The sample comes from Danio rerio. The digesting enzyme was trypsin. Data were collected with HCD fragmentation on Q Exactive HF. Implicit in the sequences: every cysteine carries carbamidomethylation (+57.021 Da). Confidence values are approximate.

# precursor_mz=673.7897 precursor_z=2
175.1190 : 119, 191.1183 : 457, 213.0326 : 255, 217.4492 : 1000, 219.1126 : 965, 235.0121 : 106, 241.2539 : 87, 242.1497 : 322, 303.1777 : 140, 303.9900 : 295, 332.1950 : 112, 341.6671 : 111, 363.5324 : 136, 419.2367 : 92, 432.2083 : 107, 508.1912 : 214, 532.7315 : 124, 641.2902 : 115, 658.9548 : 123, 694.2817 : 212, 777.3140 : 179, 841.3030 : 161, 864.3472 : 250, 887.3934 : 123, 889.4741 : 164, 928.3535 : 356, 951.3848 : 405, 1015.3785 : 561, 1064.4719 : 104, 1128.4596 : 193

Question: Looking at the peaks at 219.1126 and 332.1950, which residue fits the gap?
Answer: The separation is 113.0824, consistent with leucine or isoleucine (L/I) at residue mass 113.0841.

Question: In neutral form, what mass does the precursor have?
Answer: Mass (neutral) 1345.565 Da, computed as (m/z − 1.00728) × 2.

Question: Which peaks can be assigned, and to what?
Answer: y1 +R = 175.12, y2 +Q = 303.18, y5 +DM(ox)E = 694.28, y6 +M(ox) = 841.30, y7 +S = 928.35, y8 +S = 1015.38, y8++ = 508.19, y9 +L = 1128.46, b2 +FA = 219.11, b3 +L = 332.20, b4 +S = 419.24, y6-CH4SO = 777.31, y7-CH4SO = 864.35, y8-CH4SO = 951.38, y9-CH4SO = 1064.47, a2 = 191.12

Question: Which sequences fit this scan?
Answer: FALSSM(ox)DM(ox)EQR
Estimated confidence: almost certain

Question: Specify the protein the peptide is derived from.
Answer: glutaminase (glsa, Q1LWI2), residues 495 to 505.

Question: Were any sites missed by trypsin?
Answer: No missed cleavages.